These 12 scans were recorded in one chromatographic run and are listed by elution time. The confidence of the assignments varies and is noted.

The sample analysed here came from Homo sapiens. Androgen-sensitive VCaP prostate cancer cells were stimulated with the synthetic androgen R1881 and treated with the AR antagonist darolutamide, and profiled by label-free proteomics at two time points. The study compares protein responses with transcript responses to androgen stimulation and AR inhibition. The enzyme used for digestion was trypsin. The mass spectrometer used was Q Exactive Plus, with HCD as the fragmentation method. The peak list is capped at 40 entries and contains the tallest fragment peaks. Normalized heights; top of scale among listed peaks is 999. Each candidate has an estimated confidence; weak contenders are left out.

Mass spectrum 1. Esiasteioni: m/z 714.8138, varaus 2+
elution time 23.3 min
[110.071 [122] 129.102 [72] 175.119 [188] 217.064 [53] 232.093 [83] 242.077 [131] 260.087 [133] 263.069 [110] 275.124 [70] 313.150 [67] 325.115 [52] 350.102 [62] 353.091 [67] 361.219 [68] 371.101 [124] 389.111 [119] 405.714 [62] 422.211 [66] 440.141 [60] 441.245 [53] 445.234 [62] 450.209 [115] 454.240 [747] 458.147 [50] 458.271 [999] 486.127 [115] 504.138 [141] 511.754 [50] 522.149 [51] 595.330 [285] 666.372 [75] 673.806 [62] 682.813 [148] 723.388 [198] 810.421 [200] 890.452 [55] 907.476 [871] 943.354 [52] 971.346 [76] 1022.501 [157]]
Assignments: 175.119 = y1+, 361.219 = y3+, 458.271 = y4+, 595.330 = y5+, 666.372 = y6+, 723.388 = y7+, 810.421 = y8+, 405.714 = y8++, 907.476 = y9+, 454.240 = y9++, 1022.501 = y10+, 511.754 = y10++, 260.087 = b3+, 522.149 = b5+, 971.346 = b10+, 441.245 = y4-NH3+, 890.452 = y9-NH3+, 445.234 = y9-H2O++, 242.077 = b3-H2O+, 389.111 = b4-H2O+, 504.138 = b5-H2O+, 232.093 = a3+, 943.354 = a10+, 682.813 = precursor-CH4SO++, 263.069 = M[+15.9949]D internal, 313.150 = PSGA internal, 350.102 = SM[+15.9949]D internal, 450.209 = PSGAH internal, 110.071 = imm. H
First choice: [+27.9949]-SGSM[+15.9949]DPSGAHPSVR
Est. probability: 85%
Also possible: other [15%]

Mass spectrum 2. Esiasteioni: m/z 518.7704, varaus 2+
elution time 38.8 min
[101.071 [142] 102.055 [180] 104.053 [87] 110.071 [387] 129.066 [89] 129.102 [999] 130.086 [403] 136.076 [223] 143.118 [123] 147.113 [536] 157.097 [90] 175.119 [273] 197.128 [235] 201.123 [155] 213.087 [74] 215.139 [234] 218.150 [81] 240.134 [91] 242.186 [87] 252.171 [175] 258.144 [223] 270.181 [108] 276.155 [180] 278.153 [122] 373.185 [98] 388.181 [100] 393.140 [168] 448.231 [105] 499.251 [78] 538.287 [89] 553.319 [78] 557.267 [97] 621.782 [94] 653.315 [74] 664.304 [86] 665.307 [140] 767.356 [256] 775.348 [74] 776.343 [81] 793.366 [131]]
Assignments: 147.113 = y1+, 276.155 = y2+, 538.287 = y4+, 653.315 = y5+, 767.356 = y6+, 157.097 = b1+, 270.181 = b2+, 499.251 = b4+, 130.086 = y1-NH3+, 258.144 = y2-H2O+, 252.171 = b2-H2O+, 129.102 = a1+, 242.186 = a2+, 393.140 = NDY internal, 102.055 = imm. E, 136.076 = imm. Y
First choice: [+27.9949]-KINDYVEK
Est. probability: 85%
Also possible: other [15%]

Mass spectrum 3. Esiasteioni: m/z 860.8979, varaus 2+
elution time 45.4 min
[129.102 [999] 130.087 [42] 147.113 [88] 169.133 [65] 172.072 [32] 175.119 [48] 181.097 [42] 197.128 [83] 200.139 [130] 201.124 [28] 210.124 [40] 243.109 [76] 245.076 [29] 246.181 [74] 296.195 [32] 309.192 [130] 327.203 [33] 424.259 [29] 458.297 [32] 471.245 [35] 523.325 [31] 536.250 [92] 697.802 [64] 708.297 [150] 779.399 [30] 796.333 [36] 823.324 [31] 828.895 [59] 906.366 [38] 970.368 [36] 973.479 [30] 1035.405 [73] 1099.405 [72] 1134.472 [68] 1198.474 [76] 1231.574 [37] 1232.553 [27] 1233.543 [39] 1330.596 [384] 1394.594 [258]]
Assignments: 175.119 = y1+, 536.250 = y4+, 708.297 = y6+, 823.324 = y7+, 970.368 = y8+, 1099.405 = y9+, 1198.474 = y10+, 1394.594 = y12+, 697.802 = y12++, 327.203 = b3+, 424.259 = b4+, 523.325 = b5+, 906.366 = y8-CH4SO+, 1035.405 = y9-CH4SO+, 1134.472 = y10-CH4SO+, 1233.543 = y11-CH4SO+, 1330.596 = y12-CH4SO+, 181.097 = b2-H2O+, 309.192 = b3-H2O+, 828.895 = precursor-CH4SO++, 296.195 = PVV internal
First choice: [+27.9949]-VAKPVVEM[+15.9949]DGDEMTR
Est. probability: 65%
Also possible: VAK[+27.9949]PVVEM[+15.9949]DGDEMTR [10%]; other [25%]
The doubt is over which residue is modified.

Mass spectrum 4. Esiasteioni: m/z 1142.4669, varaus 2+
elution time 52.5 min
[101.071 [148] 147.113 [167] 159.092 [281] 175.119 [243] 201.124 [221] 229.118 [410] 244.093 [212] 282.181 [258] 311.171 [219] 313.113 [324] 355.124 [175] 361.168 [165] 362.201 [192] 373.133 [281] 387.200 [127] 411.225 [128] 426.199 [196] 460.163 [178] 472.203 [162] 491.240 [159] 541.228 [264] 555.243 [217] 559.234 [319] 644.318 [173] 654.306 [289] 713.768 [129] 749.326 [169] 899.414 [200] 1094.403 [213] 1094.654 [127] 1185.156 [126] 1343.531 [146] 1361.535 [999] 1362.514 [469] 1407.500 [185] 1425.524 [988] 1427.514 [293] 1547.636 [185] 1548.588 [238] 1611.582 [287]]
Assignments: 147.113 = y1+, 362.201 = y4+, 491.240 = y5+, 749.326 = y7+, 1094.403 = y10+, 1425.524 = y13+, 1611.582 = y14+, 229.118 = b2+, 472.203 = b4+, 559.234 = b5+, 1361.535 = y13-CH4SO+, 1407.500 = y13-H2O+, 541.228 = b5-H2O+, 654.306 = b6-H2O+, 201.124 = a2+, 244.093 = DQ internal, 355.124 = EDQ-H2O internal, 373.133 = EDQ internal, 387.200 = SIW internal, 460.163 = EDQS internal, 101.071 = imm. Q, 159.092 = imm. W
First choice: VEDQSIWPSM[+15.9949]DDDEEESGAK selected as M+1
Est. probability: 99%
Also possible: -

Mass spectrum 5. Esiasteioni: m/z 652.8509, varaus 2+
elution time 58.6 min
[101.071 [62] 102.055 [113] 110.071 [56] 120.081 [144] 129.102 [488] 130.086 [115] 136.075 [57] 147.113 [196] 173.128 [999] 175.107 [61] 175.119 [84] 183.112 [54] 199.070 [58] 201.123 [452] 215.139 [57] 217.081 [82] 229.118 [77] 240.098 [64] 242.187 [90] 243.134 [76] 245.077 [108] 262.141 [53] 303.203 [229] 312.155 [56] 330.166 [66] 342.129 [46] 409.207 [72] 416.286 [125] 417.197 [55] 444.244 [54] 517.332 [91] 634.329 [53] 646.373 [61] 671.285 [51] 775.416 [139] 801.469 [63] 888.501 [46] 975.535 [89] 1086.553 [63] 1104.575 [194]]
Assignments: 147.113 = y1+, 303.203 = y2+, 416.286 = y3+, 517.332 = y4+, 646.373 = y5+, 775.416 = y6+, 888.501 = y7+, 975.535 = y8+, 1104.575 = y9+, 201.123 = b2+, 330.166 = b3+, 417.197 = b4+, 129.102 = y1-H2O+, 130.086 = y1-NH3+, 1086.553 = y9-H2O+, 183.112 = b2-H2O+, 312.155 = b3-H2O+, 173.128 = a2+, 199.070 = ES-H2O internal, 215.139 = TL internal, 217.081 = ES internal, 229.118 = VE internal, 243.134 = LE internal, 102.055 = imm. E
First choice: TVESLEETLK[+27.9949]K
Est. probability: 90%
Also possible: -

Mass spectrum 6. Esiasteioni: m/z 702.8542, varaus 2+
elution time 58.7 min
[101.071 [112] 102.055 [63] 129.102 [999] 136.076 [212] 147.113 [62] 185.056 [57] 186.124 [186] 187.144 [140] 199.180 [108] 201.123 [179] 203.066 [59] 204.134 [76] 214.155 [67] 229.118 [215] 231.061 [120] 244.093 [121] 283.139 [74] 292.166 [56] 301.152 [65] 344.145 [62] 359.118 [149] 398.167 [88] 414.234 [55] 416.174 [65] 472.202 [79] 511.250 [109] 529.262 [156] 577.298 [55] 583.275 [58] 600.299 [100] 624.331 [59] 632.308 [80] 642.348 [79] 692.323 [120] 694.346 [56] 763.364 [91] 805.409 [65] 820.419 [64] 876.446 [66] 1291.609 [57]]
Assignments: 147.113 = y1+, 204.134 = y2+, 301.152 = y3+, 416.174 = y4+, 529.262 = y5+, 642.348 = y6+, 1291.609 = y11+, 763.364 = b6+, 876.446 = b7+, 129.102 = y1-H2O+, 186.124 = y2-H2O+, 283.139 = y3-H2O+, 398.167 = y4-H2O+, 511.250 = y5-H2O+, 624.331 = y6-H2O+, 694.346 = precursor-NH3++, 359.118 = DDQ internal, 472.202 = DDQL internal, 101.071 = imm. Q, 136.076 = imm. Y
First choice: LYKDDQLLDD[-18.0106]GK
Est. probability: 85%
Also possible: other [15%]

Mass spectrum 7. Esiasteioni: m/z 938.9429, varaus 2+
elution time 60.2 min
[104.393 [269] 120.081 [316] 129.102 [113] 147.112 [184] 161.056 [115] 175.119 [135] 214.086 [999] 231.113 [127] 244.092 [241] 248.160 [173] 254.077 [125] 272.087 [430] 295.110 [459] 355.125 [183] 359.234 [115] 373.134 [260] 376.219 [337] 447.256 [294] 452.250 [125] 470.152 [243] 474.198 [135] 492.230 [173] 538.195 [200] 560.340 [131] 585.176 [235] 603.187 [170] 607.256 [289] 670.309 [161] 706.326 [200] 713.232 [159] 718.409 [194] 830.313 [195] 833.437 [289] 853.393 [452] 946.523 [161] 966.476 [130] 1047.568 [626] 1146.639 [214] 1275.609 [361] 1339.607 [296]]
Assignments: 147.112 = y1+, 376.219 = y3+, 447.256 = y4+, 560.340 = y5+, 718.409 = y7+, 833.437 = y8+, 946.523 = y9+, 1047.568 = y10+, 1146.639 = y11+, 272.087 = b2+, 373.134 = b3+, 603.187 = b5+, 830.313 = b7+, 129.102 = y1-H2O+, 254.077 = b2-H2O+, 355.125 = b3-H2O+, 470.152 = b4-H2O+, 585.176 = b5-H2O+, 713.232 = b6-H2O+, 244.092 = a2+
First choice: [+27.9949]-DQTDDQVTIDSALATQK
Est. probability: 80%
Also possible: other [20%]

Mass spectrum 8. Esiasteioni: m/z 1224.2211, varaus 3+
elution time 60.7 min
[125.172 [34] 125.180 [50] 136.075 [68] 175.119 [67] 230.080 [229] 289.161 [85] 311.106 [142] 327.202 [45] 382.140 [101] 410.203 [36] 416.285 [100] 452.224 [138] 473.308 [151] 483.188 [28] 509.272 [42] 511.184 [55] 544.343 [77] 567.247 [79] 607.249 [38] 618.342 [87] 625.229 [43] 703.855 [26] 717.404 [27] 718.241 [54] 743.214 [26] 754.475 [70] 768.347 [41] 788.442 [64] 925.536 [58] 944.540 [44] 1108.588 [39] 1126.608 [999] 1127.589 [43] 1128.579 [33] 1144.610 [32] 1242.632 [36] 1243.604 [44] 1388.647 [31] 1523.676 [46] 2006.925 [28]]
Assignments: 473.308 = y4+, 544.343 = y5+, 754.475 = y7+, 925.536 = y9+, 1127.589 = y11+, 1242.632 = y12+, 1388.647 = y25++, 311.106 = b2+, 382.140 = b3+, 511.184 = b4+, 625.229 = b5+, 483.188 = a4+, 327.202 = VVQ internal, 136.075 = imm. Y
First choice: YM[+15.9949]AENPTAGVVQEEEEDNLEYDSDGNPIAPTKK selected as M+1
Est. probability: 85%
Also possible: other [15%]

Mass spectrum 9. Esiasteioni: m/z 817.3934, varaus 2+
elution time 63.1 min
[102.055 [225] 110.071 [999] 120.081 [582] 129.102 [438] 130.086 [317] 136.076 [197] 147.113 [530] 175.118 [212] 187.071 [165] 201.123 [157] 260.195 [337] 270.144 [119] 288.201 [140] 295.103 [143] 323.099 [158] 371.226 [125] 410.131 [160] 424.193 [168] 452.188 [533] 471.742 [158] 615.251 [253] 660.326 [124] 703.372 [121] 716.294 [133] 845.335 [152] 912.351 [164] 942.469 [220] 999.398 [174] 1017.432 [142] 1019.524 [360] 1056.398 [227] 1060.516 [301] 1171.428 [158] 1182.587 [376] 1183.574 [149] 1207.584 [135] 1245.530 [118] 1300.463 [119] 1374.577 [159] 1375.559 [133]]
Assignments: 147.113 = y1+, 260.195 = y2+, 1019.524 = y9+, 1182.587 = y10+, 660.326 = y11++, 187.071 = b2+, 452.188 = b4+, 615.251 = b5+, 716.294 = b6+, 845.335 = b7+, 1017.432 = b9+, 1245.530 = b11+, 1374.577 = b12+, 129.102 = y1-H2O+, 130.086 = y1-NH3+, 371.226 = y3-H2O+, 424.193 = a4+, 102.055 = imm. E, 110.071 = imm. H, 136.076 = imm. Y
First choice: [+27.9949]-SAQHYTETALDEIK
Est. probability: 75%
Also possible: S[+27.9949]AQHYTETALDEIK [5%]; other [20%]
The doubt is over which residue is modified.

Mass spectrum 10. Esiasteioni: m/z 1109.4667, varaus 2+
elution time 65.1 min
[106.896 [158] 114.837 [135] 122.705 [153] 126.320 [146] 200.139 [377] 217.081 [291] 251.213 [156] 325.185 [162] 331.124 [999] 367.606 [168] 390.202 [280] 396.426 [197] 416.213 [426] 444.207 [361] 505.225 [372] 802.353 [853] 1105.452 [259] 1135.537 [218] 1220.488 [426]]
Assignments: 390.202 = y3+, 505.225 = y4+, 802.353 = y7+, 1105.452 = y10+, 1220.488 = y11+, 217.081 = b2+, 331.124 = b3+, 444.207 = b4+, 416.213 = a4+
First choice: SENIYDYLDSSEPAEN[+0.9840]ENK
Est. probability: 70%
Also possible: SENIYDYLDSSEPAENEN[+0.9840]K [20%]
The doubt is over which residue is modified.

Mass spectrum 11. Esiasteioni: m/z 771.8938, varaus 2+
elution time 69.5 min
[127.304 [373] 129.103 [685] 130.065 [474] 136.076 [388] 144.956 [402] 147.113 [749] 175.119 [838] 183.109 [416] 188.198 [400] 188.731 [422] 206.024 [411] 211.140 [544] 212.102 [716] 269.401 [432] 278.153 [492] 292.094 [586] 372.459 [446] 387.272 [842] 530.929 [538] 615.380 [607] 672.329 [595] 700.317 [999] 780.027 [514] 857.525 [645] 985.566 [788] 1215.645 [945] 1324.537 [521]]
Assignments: 175.119 = y1+, 387.272 = y3+, 615.380 = y5+, 985.566 = y8+, 1215.645 = y10+, 212.102 = b2+
First choice: NPDTEQELEVLVR selected as M+1
Est. probability: 99%
Also possible: -

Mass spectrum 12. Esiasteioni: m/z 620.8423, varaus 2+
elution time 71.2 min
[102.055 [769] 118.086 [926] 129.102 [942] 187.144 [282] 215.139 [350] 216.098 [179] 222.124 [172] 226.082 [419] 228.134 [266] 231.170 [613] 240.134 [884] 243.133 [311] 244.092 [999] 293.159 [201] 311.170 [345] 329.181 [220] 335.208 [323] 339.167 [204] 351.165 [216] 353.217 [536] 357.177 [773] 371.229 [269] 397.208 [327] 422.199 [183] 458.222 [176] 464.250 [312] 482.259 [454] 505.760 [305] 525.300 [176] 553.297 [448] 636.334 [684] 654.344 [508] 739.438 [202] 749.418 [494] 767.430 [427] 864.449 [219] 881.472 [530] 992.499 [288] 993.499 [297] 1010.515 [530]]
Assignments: 118.086 = y1+, 231.170 = y2+, 240.134 = b2+, 353.217 = b3+, 482.259 = b4+, 553.297 = b5+, 654.344 = b6+, 767.430 = b7+, 881.472 = b8+, 1010.515 = b9+, 505.760 = b9++, 222.124 = b2-H2O+, 335.208 = b3-H2O+, 464.250 = b4-H2O+, 636.334 = b6-H2O+, 749.418 = b7-H2O+, 864.449 = b8-NH3+, 992.499 = b9-H2O+, 525.300 = a5+, 739.438 = a7+, 187.144 = TI-CO internal, 215.139 = TI internal, 216.098 = NE-CO internal, 226.082 = NE-H2O internal, 228.134 = IN internal, 243.133 = LE internal, 244.092 = NE internal, 311.170 = TIN-H2O internal, 329.181 = TIN internal, 339.167 = INE-H2O internal, 357.177 = INE internal, 371.229 = KLE internal, 458.222 = TINE internal, 102.055 = imm. E, 993.499 = b9-H2O+ isotope
First choice: E[-18.0106]KLEATINELV
Est. probability: 35%
Also possible: other [65%]